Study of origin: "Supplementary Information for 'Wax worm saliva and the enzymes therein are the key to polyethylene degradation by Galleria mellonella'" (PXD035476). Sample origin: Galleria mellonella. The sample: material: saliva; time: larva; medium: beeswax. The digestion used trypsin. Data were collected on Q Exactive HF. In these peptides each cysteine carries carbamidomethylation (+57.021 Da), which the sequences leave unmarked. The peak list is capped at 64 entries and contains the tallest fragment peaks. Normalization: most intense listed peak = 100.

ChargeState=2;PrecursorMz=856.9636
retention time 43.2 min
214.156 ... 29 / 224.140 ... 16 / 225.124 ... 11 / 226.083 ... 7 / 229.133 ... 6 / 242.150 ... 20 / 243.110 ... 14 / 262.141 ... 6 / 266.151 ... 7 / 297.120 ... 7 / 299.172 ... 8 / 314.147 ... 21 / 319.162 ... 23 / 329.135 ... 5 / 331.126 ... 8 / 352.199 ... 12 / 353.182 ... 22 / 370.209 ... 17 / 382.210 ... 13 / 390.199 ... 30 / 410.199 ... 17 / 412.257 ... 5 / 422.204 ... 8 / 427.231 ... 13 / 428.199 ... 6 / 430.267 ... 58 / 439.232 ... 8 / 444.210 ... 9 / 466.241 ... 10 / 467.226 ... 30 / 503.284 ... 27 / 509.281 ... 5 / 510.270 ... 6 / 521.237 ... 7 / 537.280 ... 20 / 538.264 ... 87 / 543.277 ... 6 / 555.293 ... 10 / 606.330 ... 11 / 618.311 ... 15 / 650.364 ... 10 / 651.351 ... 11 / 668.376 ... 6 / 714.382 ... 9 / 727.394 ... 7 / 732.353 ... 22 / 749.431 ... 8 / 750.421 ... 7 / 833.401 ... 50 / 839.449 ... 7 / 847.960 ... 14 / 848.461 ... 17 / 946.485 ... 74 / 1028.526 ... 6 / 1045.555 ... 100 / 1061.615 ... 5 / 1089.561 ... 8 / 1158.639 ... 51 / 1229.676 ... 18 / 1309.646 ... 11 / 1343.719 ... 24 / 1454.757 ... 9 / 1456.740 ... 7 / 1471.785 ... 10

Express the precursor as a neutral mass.
That works out to 1711.913 Da: (m/z − 1.00728) × 2.

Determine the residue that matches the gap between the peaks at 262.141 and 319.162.
The difference is 57.021, which corresponds to glycine (G), residue mass 57.021.

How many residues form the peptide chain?
16 residues long.

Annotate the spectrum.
[(214.16, "a2"), (224.14, "b2-18"), (225.12, "b2-17"), (242.15, "b2"), (243.11, "internal QN"), (262.14, "y2"), (299.17, "internal NAI"), (314.15, "internal QNA"), (319.16, "y3"), (331.13, "internal TND"), (352.20, "b3-18"), (353.18, "b3-17"), (370.21, "b3"), (390.20, "y4"), (427.23, "internal LQNA"), (444.21, "internal LTND"), (466.24, "b4-18"), (467.23, "b4-17"), (503.28, "y5"), (537.28, "b5-18"), (538.26, "b5-17"), (555.29, "b5"), (618.31, "y6"), (650.36, "b6-18"), (651.35, "b6-17"), (668.38, "b6"), (727.39, "y14-18^2+"), (732.35, "y7"), (749.43, "b7-18"), (750.42, "b7-17"), (833.40, "y8"), (847.96, "precursor-18^2+"), (848.46, "precursor-18^2+ M+1"), (946.49, "y9"), (1028.53, "y10-17"), (1045.56, "y10"), (1158.64, "y11"), (1229.68, "y12"), (1343.72, "y13"), (1454.76, "y14-17"), (1471.79, "y14")]

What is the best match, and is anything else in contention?
QLQNAIVLTNDLAGDK
Posterior probability: 0.99

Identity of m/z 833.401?
mz=833.401; ion=y8; description=the last 8 residues (TNDLAGDK), charge 1+

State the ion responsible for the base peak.
At m/z 1045.555: y10, corresponding to the last 10 residues (VLTNDLAGDK), charge 1+.

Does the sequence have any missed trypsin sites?
Zero missed sites.